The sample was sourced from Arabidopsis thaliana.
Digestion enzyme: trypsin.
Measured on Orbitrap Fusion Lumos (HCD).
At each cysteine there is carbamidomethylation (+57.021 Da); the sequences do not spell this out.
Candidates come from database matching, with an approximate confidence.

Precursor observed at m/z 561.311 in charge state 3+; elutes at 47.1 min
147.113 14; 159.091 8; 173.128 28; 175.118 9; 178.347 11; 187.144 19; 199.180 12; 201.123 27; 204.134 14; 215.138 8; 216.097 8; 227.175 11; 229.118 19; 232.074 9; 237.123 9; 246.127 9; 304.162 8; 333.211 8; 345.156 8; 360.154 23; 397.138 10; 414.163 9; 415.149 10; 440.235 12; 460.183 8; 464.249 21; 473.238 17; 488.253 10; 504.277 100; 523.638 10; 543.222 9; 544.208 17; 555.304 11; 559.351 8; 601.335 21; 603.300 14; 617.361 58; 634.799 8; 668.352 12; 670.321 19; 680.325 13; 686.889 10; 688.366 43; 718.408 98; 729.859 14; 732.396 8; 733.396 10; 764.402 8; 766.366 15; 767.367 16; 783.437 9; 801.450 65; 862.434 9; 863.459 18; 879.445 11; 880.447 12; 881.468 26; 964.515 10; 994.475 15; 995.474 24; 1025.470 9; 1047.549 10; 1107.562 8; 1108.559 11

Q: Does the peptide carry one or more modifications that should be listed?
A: No, none.

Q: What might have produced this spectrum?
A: SLKPFDLYTIGNSVK (confidence 0.99)

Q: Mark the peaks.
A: 147.113: y1, 173.128: a2, 187.144: int TI-CO, 201.123: b2, 215.138: int TI, 229.118: int DL, 333.211: y3, 360.154: int PFD, 473.238: int PFDL, 488.253: int KPFD, 504.277: y5, 617.361: y6, 668.352: y12-H2O++, 688.366: b6, 718.408: y7, 732.396: y13-H2O++, 783.437: b7-H2O, 801.450: b7, 863.459: y8-H2O, 881.468: y8, 964.515: b8, 1047.549: b9-H2O

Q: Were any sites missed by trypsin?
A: None present.

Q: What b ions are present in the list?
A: b2, b6, b7 and b8.

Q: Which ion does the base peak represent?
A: m/z 504.277 is labelled y5, which refers to the last 5 residues (GNSVK), charge 1+.

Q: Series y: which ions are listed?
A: y1, y3, y5, y6, y7 and y8.